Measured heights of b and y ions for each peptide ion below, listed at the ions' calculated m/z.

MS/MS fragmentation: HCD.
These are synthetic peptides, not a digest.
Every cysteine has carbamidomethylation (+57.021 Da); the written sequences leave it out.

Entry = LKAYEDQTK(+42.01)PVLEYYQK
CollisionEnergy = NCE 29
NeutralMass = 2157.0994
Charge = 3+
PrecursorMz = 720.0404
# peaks
- 147.113	70 (y1)
- 242.186	70 (b2)
- 275.171	30 (y2)
- 438.235	80 (y3)
- 476.287	20 (b4)
- 520.277	240 (y8++)
- 560.288	50 (b9++)
- 601.298	110 (y4)
- 605.329	70 (b5)
- 719.882	560 (y11++)
- 730.341	140 (y5)
- 843.425	310 (y6)
- 848.415	90 (b7)
- 942.493	90 (y7)
- 949.463	140 (b8)
- 1039.546	1000 (y8)
- 1119.568	140 (b9)
- 1209.651	40 (y9)
- 1310.699	20 (y10)
END

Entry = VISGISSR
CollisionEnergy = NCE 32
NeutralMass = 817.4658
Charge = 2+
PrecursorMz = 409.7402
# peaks
- 175.119	90 (y1)
- 213.160	90 (b2)
- 262.151	20 (y2)
- 349.183	60 (y3)
- 462.267	30 (y4)
- 519.289	110 (y5)
- 606.321	1000 (y6)
- 719.405	90 (y7)
END

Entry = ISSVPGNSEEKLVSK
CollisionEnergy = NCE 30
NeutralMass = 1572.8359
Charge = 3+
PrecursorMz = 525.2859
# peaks
- 147.113	20 (y1)
- 201.123	80 (b2)
- 234.145	60 (y2)
- 288.155	10 (b3)
- 333.213	20 (y3)
- 446.297	10 (y4)
- 517.280	20 (y9++)
- 545.791	30 (y10++)
- 574.392	10 (y5)
- 594.317	1000 (y11++)
- 643.851	50 (y12++)
- 687.367	50 (y13++)
- 703.435	10 (y6)
- 730.883	110 (y14++)
- 919.509	20 (y8)
- 1033.552	10 (y9)
- 1090.574	20 (y10)
- 1187.627	100 (y11)
END

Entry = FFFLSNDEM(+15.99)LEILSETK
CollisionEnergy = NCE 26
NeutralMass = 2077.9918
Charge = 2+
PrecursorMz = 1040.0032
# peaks
- 147.113	40 (y1)
- 248.160	230 (y2)
- 295.144	810 (b2)
- 377.203	140 (y3)
- 442.213	1000 (b3)
- 464.235	700 (y4)
- 555.297	180 (b4)
- 577.319	560 (y5)
- 642.329	110 (b5)
- 690.403	290 (y6)
- 719.343	20 (y12++)
- 756.372	30 (b6)
- 762.859	80 (y13++)
- 819.446	280 (y7)
- 871.398	70 (b7)
- 892.935	350 (y15++)
- 932.530	160 (y8)
- 966.469	50 (y16++)
- 1000.441	40 (b8)
- 1079.565	120 (y9)
- 1147.476	30 (b9)
- 1208.608	170 (y10)
- 1260.561	50 (b10)
- 1323.635	180 (y11)
- 1389.603	60 (b11)
- 1437.678	240 (y12)
- 1502.687	60 (b12)
- 1524.710	440 (y13)
- 1615.771	20 (b13)
- 1637.794	100 (y14)
- 1784.862	30 (y15)
END

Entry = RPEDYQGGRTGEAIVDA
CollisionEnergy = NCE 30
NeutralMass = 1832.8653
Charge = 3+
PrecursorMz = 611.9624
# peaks
- 205.082	410 (y2)
- 254.161	10 (b2)
- 304.150	70 (y3)
- 498.231	70 (b4)
- 661.294	10 (b5)
- 673.808	170 (b12++)
- 709.326	650 (b13++)
- 765.868	1000 (b14++)
- 815.403	460 (b15++)
- 872.916	110 (b16++)
END